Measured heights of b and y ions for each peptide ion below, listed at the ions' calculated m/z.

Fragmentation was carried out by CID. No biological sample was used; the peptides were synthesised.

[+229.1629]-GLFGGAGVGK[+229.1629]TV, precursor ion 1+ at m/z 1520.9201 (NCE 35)
547.344	6	b3
576.392	4	y3
604.366	6	b4
633.413	25	y4
661.387	10	b5
732.424	22	b6
789.446	48	b7
860.540	23	y7
888.514	31	b8
917.562	14	y8
945.536	10	b9
974.583	35	y9
1121.652	31	y10
1234.736	16	y11
1302.793	100	b10
1403.841	52	b11

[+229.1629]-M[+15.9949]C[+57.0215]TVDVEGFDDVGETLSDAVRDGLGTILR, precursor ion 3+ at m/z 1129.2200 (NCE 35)
585.851	56	y11(2+)
729.462	50	y7
793.947	19	y15(2+)
852.379	12	b5
886.979	6	y17(2+)
936.513	100	y18(2+)
994.026	37	y19(2+)
1080.490	12	b7
1153.585	12	y22(2+)
1218.106	6	y23(2+)
1267.640	62	y24(2+)
1325.154	12	y25(2+)
1329.099	50	b22(2+)
1399.607	12	b10
1425.212	6	y27(2+)
1505.227	12	y28(2+)
1514.634	19	b11

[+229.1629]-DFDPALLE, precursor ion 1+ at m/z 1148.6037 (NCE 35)
345.197	3	b1
492.266	4	b2
542.318	2	y5
607.292	100	b3
704.345	1	b4
775.382	13	b5
888.466	41	b6
1001.551	46	b7

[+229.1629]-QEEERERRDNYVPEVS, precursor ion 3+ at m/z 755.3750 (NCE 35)
358.229	9	b1
431.214	56	y4
451.232	19	b5(2+)
487.271	41	b2
515.754	31	b6(2+)
530.282	6	y5
593.804	22	b7(2+)
616.314	84	b3
617.812	37	y10(2+)
671.855	72	b8(2+)
682.334	84	y11(2+)
693.345	12	y6
729.368	100	b9(2+)
745.357	44	b4
760.384	3	y12(2+)
786.390	12	b10(2+)
807.388	19	y7
824.906	66	y13(2+)
867.922	12	b11(2+)
889.427	25	y14(2+)
901.458	37	b5
917.456	62	b12(2+)
922.415	3	y8
953.948	6	y15(2+)
1030.500	53	b6
1078.516	9	y9
1080.038	6	b15(2+)
1186.601	6	b7
1234.617	9	y10

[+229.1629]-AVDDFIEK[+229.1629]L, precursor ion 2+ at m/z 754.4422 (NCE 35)
301.207	17	b1
400.276	15	b2
489.360	38	y2
515.303	80	b3
618.402	24	y3
630.330	100	b4
688.895	74	b8(2+)
731.486	19	y4
777.398	15	b5
878.555	82	y5
890.482	17	b6
993.582	68	y6
1019.525	29	b7
1108.609	22	y7
1207.677	17	y8

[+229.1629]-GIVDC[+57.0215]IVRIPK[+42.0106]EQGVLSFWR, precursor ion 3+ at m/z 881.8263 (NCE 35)
287.192	3	b1
361.198	2	y2
400.276	9	b2
499.344	6	b3
508.267	2	y3
561.291	1	y9(2+)
571.831	19	b8(2+)
595.299	4	y4
614.371	49	b4
628.373	11	b9(2+)
646.343	2	y10(2+)
676.900	3	b10(2+)
694.870	7	y11(2+)
708.383	7	y5
751.412	6	y12(2+)
761.952	5	b11(2+)
774.402	16	b5
807.451	6	y6
826.474	21	b12(2+)
829.462	8	y13(2+)
864.473	20	y7
887.486	8	b6
890.503	7	b13(2+)
919.014	18	b14(2+)
935.539	3	y15(2+)
968.548	22	b15(2+)
986.554	6	b7
992.531	16	y8
1015.554	100	y16(2+)
1025.090	15	b16(2+)
1068.606	12	b17(2+)
1073.067	13	y17(2+)
1121.574	6	y9
1122.602	20	y18(2+)
1142.140	2	b18(2+)
1142.655	8	b8
1179.144	6	y19(2+)
1235.180	11	b19(2+)
1255.739	4	b9
1291.679	2	y10
1388.732	21	y11
1501.816	5	y12

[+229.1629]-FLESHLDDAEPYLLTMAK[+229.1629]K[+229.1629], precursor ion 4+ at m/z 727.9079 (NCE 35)
367.270	1	y2(2+)
376.276	7	y1
377.239	3	b1
402.789	3	y3(2+)
421.614	1	y7(3+)
422.232	13	b5(2+)
468.309	4	y4(2+)
478.774	7	b6(2+)
490.323	2	b2
508.319	4	y9(3+)
518.833	6	y5(2+)
536.287	7	b7(2+)
575.375	13	y6(2+)
593.801	17	b8(2+)
613.355	1	y12(3+)
619.365	13	b3
629.319	25	b9(2+)
631.917	11	y7(2+)
689.392	3	y14(3+)
693.841	54	b10(2+)
706.397	16	b4
713.449	4	y8(2+)
733.534	2	y2
735.078	1	y15(3+)
742.367	3	b11(2+)
761.975	100	y9(2+)
764.089	17	y16(3+)
804.571	3	y3
807.103	3	y17(3+)
823.899	2	b12(2+)
826.497	18	y10(2+)
843.456	5	b5
844.798	3	y18(3+)
845.119	3	b18(3+)
862.015	14	y11(2+)
880.441	4	b13(2+)
919.529	14	y12(2+)
935.611	2	y4
936.983	2	b14(2+)
956.540	1	b6
977.042	27	y13(2+)
1033.584	10	y14(2+)
1036.659	3	y5
1149.743	1	y6
1386.674	2	b10